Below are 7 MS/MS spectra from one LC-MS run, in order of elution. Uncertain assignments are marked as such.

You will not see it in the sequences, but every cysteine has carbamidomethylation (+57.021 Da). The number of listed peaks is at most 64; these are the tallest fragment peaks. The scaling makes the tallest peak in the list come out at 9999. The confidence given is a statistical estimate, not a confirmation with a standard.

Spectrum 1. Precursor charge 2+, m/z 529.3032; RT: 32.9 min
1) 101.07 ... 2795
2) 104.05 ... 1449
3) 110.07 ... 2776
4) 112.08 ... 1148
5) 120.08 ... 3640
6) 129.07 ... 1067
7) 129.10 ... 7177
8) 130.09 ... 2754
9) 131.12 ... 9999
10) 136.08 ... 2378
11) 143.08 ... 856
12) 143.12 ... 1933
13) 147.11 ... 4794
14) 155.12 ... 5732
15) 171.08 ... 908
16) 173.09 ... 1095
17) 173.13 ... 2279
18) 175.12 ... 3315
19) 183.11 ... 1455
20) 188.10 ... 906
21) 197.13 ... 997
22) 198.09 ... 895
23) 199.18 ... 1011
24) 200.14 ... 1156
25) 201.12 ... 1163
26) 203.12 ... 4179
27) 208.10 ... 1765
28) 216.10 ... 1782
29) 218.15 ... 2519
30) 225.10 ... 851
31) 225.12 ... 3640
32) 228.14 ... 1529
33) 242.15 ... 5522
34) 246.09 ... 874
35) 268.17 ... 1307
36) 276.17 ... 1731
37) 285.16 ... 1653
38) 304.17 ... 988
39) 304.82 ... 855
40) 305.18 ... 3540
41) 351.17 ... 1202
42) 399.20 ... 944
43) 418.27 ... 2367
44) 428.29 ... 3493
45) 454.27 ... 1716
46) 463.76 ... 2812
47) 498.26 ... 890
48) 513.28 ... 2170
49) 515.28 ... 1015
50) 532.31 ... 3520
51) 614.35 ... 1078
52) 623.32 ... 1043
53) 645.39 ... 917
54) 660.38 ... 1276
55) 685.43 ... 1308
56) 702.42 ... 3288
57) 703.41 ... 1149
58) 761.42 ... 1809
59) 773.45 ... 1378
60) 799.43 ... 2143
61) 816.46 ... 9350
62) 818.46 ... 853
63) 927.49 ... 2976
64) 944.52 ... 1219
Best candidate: LQNGLNLSAK, high, 99%
Molecular formula: C45H80N14O15
Matched intensity: 47%
Observed mass: 1056.592 Da
Peak annotations:
y1: 147.11
y2: 218.15
y3: 305.18
y4: 418.27
y5: 532.31
y6: 645.39
y7: 702.42
y8: 816.46
y9: 944.52
b2: 242.15
y1-H2O: 129.10
y1-NH3: 130.09
y2-H2O: 200.14
y2-NH3: 201.12
y5-NH3: 515.28
y8-NH3: 799.43
y9-NH3: 927.49
y9-H2O²⁺: 463.76
b2-NH3: 225.12
b6-NH3: 623.32
internal-NGL: 285.16
internal-NGLN: 399.20
imm. Q: 101.07

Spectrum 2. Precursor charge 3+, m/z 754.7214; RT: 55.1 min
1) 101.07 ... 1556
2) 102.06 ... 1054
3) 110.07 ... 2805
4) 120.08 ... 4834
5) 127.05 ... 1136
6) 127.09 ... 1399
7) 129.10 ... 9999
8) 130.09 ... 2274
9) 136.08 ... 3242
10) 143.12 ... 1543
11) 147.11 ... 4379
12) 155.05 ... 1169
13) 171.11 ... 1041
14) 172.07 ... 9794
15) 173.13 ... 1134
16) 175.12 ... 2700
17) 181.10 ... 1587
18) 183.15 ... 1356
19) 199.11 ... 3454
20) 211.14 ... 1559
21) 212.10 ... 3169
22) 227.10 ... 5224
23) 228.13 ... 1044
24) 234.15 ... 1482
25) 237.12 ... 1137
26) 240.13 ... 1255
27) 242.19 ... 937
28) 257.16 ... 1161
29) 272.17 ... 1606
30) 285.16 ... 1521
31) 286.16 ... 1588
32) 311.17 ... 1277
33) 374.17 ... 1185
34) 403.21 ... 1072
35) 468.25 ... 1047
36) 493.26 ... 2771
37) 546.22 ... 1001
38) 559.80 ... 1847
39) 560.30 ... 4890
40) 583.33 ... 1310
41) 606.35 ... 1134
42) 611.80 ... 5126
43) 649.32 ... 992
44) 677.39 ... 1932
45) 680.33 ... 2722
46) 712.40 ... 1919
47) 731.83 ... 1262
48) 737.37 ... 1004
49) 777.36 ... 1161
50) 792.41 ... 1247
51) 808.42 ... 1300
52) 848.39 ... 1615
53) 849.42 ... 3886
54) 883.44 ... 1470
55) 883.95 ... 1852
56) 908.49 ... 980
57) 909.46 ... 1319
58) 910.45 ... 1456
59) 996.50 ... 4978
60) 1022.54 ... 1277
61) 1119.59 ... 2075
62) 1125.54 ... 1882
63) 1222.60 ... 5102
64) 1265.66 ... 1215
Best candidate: ISQNAKNGNLPEFGDAISTASK, fairly high, 90%
Molecular formula: C96H156N28O35
Matched intensity: 47%
Observed mass: 2261.142 Da
Peak annotations:
y1: 147.11
y2: 234.15
y5: 493.26
y6: 606.35
y8: 792.41
y9: 849.42
y10: 996.50
y11: 1125.54
y12: 1222.60
y12²⁺: 611.80
y1-H2O: 129.10
y1-NH3: 130.09
b3-H2O: 311.17
b9-H2O: 909.46
b10-H2O: 1022.54
b11-H2O: 1119.59
b11-H2O²⁺: 560.30
a2: 173.13
internal-GNL: 285.16
internal-PEF: 374.17
internal-PEFGD: 546.22
imm. Q: 101.07
imm. E: 102.06
imm. F: 120.08

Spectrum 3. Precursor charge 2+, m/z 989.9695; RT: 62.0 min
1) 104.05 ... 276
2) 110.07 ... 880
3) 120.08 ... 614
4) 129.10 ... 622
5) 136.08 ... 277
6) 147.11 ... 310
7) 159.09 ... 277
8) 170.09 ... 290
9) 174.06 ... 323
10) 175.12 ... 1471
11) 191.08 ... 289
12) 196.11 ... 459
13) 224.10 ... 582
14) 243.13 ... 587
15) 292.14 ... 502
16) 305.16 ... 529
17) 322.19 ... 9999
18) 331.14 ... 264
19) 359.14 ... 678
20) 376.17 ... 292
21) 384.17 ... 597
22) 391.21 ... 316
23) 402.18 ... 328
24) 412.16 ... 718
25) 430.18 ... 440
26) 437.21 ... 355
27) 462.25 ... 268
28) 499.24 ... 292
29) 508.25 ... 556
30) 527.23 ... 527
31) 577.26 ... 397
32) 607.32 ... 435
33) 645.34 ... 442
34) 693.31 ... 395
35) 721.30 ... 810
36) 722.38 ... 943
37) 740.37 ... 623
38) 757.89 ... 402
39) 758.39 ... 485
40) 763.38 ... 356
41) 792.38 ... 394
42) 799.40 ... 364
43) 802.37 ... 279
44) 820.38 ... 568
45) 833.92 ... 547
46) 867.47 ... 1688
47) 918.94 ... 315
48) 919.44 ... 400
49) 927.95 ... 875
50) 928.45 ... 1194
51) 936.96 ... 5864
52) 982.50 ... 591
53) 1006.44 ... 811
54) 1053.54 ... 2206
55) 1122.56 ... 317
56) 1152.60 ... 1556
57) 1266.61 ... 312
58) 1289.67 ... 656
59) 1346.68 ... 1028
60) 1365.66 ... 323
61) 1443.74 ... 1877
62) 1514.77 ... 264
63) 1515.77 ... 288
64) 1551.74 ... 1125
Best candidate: [Acetyl]-MGSM[Oxidation]APGHVADFLVADFR, medium, 75%; alternatively [Acetyl]-M[Oxidation]GSMAPGHVADFLVADFR, very low, 15%
Observed mass: 1977.924 Da
Peak annotations for the first candidate:
y1: 175.12
y2: 322.19
y3: 437.21
y4: 508.25
y5: 607.32
y7: 867.47
y8: 982.50
y9: 1053.54
y10: 1152.60
y11: 1289.67
y11²⁺: 645.34
y12: 1346.68
y13: 1443.74
y13²⁺: 722.38
y14: 1514.77
y14²⁺: 757.89
b1: 174.06
y2-NH3: 305.16
internal-PGH: 292.14
internal-PGHV: 391.21
internal-PGHVA: 462.25
imm. M: 104.05
imm. H: 110.07
imm. F: 120.08
y14²⁺ iso1: 758.39
y14 iso1: 1515.77

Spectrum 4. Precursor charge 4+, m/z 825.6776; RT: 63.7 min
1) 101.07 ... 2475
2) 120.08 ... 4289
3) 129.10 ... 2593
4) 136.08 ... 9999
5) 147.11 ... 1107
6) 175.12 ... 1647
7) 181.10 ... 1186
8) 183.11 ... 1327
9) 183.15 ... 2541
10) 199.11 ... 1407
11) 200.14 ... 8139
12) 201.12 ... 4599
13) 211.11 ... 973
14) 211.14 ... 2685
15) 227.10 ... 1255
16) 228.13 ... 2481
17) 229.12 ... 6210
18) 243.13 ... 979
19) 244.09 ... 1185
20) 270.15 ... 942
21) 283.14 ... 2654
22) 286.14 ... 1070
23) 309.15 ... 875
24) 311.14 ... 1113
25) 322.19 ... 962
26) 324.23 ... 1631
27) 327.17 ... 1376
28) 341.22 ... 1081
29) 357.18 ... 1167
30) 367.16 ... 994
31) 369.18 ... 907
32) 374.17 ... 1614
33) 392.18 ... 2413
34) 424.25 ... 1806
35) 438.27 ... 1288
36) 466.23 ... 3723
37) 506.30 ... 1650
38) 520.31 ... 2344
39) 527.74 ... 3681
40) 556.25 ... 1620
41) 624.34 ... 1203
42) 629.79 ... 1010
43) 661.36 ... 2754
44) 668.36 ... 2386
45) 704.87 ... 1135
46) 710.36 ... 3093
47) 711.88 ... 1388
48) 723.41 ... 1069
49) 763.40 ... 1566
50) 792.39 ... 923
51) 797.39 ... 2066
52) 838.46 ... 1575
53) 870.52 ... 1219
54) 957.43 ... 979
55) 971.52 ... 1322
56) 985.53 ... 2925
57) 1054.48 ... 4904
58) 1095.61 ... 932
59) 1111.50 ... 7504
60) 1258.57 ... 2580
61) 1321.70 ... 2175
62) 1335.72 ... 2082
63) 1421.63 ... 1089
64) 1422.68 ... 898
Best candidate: NIPWLFLTDPRLALEVYFGPCSPYQFR, fairly high, 90%
Molecular formula: C158H227N37O39S
Matched intensity: 63%
Observed mass: 3298.681 Da
Peak annotations:
y1: 175.12
y2: 322.19
y5: 710.36
y6: 797.39
y7: 957.43
y8: 1054.48
y8²⁺: 527.74
y9: 1111.50
y9²⁺: 556.25
y10: 1258.57
y10²⁺: 629.79
y11: 1421.63
b2: 228.13
b2-NH3: 211.11
b11-H2O: 1335.72
b11-H2O²⁺: 668.36
a2: 200.14
internal-IP-CO: 183.15
internal-EV-CO: 201.12
internal-IP: 211.14
internal-EV: 229.12
internal-LE: 243.13
internal-YF-CO: 283.14
internal-YF: 311.14
internal-EVY-H2O: 374.17
internal-EVY: 392.18
imm. Q: 101.07
imm. F: 120.08
imm. Y: 136.08

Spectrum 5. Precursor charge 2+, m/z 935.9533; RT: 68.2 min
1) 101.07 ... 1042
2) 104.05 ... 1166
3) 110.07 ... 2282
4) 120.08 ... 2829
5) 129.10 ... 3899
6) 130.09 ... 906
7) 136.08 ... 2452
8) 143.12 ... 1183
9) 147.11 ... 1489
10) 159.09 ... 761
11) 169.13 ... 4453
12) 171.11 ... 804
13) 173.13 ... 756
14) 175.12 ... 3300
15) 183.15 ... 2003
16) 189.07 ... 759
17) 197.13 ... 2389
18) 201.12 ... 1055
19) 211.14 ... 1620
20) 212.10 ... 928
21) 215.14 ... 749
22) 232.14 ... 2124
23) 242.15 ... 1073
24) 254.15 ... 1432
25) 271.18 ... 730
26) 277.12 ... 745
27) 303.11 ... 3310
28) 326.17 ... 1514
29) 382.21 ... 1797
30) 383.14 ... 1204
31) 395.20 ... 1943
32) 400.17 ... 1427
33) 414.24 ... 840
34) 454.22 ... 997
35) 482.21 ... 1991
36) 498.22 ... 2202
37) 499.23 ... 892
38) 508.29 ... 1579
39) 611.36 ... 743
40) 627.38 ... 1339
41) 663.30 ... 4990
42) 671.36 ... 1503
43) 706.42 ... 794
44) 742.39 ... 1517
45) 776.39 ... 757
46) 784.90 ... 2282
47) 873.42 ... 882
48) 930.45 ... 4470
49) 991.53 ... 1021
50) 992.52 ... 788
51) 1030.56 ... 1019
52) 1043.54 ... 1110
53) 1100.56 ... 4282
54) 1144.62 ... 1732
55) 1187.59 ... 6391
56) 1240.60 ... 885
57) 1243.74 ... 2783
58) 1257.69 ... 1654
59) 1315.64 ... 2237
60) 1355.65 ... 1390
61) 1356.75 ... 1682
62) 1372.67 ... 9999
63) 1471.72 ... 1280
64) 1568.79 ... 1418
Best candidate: MGNPVGQSGLGMAYLYGR, high, 99%
Molecular formula: C81H127N23O24S2
Matched intensity: 61%
Observed mass: 1869.892 Da
Peak annotations:
y1: 175.12
y2: 232.14
y3: 395.20
y4: 508.29
y5: 671.36
y6: 742.39
y7: 873.42
y8: 930.45
y9: 1043.54
y10: 1100.56
y11: 1187.59
y12: 1315.64
y13: 1372.67
y15: 1568.79
y15²⁺: 784.90
b2: 189.07
b3: 303.11
b4: 400.17
b5: 499.23
y13-NH3: 1355.65
y15-NH3²⁺: 776.39
b4-NH3: 383.14
b5-NH3: 482.21
internal-GL-CO: 143.12
internal-PV-CO: 169.13
internal-GL: 171.11
internal-PV: 197.13
internal-NP: 212.10
internal-PVG: 254.15
internal-PVGQ: 382.21
imm. Q: 101.07
imm. M: 104.05
imm. Y: 136.08

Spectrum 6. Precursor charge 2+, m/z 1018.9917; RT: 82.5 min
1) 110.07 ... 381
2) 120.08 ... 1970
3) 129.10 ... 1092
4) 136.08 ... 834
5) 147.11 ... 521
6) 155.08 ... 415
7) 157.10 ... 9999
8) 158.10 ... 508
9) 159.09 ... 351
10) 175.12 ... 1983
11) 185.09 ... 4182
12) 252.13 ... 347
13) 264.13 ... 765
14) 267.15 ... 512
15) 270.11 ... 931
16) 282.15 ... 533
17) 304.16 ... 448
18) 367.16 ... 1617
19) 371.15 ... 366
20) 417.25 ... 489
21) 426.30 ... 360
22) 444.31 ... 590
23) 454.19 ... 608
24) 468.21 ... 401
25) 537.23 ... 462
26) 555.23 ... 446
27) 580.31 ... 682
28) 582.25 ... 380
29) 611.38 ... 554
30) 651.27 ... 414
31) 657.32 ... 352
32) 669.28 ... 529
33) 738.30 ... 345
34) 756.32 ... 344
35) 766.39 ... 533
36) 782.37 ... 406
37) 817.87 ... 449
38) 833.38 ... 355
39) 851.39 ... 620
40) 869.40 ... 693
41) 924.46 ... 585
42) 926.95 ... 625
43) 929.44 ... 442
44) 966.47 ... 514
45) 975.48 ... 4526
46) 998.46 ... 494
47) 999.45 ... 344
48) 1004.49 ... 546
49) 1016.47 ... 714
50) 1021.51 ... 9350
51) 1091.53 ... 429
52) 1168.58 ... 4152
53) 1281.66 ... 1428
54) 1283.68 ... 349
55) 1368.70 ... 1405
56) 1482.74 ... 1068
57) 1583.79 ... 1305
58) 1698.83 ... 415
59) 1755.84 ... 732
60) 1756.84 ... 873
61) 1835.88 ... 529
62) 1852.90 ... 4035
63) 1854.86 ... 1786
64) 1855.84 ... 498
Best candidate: SPPGDTNSLFPGTWYLER, high, 99%
Molecular formula: C93H133N23O29
Matched intensity: 85%
Observed mass: 2035.969 Da
Peak annotations:
y1: 175.12
y2: 304.16
y3: 417.25
y4: 580.31
y5: 766.39
y7: 924.46
y8: 1021.51
y9: 1168.58
y10: 1281.66
y11: 1368.70
y12: 1482.74
y13: 1583.79
y15: 1755.84
y16: 1852.90
y16²⁺: 926.95
y17²⁺: 975.48
b2: 185.09
b3: 282.15
b5: 454.19
b7: 669.28
b8: 756.32
b9: 869.40
b10: 1016.47
y8-NH3: 1004.49
y17-H2O²⁺: 966.47
b3-H2O: 264.13
b6-H2O: 537.23
b7-H2O: 651.27
b8-H2O: 738.30
b9-H2O: 851.39
b10-H2O: 998.46
b10-NH3: 999.45
a2: 157.10
internal-PG: 155.08
internal-PPG: 252.13
internal-PGD: 270.11
internal-PPGD: 367.16
internal-PGDT: 371.15
imm. F: 120.08
imm. Y: 136.08
imm. W: 159.09
a2 iso1: 158.10
y15 iso1: 1756.84

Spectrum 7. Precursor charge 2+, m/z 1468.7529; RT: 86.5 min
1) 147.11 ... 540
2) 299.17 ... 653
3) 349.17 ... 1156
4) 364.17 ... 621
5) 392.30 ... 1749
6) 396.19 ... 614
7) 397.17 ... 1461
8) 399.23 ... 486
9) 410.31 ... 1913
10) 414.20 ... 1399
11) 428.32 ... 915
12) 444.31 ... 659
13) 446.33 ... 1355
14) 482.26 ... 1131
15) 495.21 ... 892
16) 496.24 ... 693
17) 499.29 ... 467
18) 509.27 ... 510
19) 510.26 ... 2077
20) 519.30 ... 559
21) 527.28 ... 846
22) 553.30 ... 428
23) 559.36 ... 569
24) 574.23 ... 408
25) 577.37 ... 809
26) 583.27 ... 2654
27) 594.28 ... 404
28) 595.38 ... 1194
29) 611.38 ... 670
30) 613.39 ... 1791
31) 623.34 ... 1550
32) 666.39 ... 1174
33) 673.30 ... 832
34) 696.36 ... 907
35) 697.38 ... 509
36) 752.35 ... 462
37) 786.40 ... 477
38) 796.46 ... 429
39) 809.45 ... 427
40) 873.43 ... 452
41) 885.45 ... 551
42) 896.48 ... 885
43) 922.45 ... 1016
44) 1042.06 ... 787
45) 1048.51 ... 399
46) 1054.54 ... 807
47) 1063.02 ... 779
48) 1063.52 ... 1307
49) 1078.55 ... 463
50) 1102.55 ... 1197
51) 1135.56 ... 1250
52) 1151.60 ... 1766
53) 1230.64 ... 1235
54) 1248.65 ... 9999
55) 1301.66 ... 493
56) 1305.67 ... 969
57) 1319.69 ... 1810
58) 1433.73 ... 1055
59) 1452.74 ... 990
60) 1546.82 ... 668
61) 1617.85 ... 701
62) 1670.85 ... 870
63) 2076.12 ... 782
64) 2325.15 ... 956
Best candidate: AINNAKVTPGSTCAVFGLGGVGLSAVMGCK, fairly high, 90%
Molecular formula: C125H210N36O39S3
Matched intensity: 36%
Observed mass: 2935.491 Da
Peak annotations:
y1: 147.11
y3: 364.17
y4: 495.21
y5: 594.28
y7: 752.35
y9: 922.45
y11: 1078.55
y12: 1135.56
y13: 1248.65
y14: 1305.67
y15: 1452.74
y22²⁺: 1063.02
y24: 2325.15
b3: 299.17
y13-H2O: 1230.64
b4-NH3: 396.19
b17-H2O: 1670.85
internal-PGSTCA: 574.23
y22²⁺ iso1: 1063.52

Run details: The material is from Homo sapiens. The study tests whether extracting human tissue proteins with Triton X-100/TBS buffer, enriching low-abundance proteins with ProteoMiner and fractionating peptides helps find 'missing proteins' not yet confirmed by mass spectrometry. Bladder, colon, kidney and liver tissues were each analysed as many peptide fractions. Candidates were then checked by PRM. Fragmented using HCD.